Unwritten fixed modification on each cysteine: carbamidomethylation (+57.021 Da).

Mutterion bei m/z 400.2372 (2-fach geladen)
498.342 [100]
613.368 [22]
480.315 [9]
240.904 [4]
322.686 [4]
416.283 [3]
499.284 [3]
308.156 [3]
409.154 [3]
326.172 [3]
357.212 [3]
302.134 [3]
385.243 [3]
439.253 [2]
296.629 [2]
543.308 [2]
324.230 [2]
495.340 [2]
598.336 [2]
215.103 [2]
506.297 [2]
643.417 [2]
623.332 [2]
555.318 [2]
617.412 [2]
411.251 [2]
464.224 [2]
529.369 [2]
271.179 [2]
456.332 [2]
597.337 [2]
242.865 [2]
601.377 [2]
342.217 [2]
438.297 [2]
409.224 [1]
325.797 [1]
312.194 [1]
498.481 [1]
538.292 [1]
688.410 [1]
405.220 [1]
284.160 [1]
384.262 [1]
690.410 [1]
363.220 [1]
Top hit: SVDPLLR
Conf.: leaning
Observed mass: 798.460 Da
Fragment annotation: VD internal (215.103) | y2-NH3 (271.179) | b3 (302.134) | PLL internal (324.230) | DPL internal (326.172) | y3-NH3 (384.262) | DPLL internal (439.253) | y4 (498.342) | y5 (613.368)

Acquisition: Species sampled: Brucella abortus. enzyme=trypsin. Instrument = timsTOF Pro.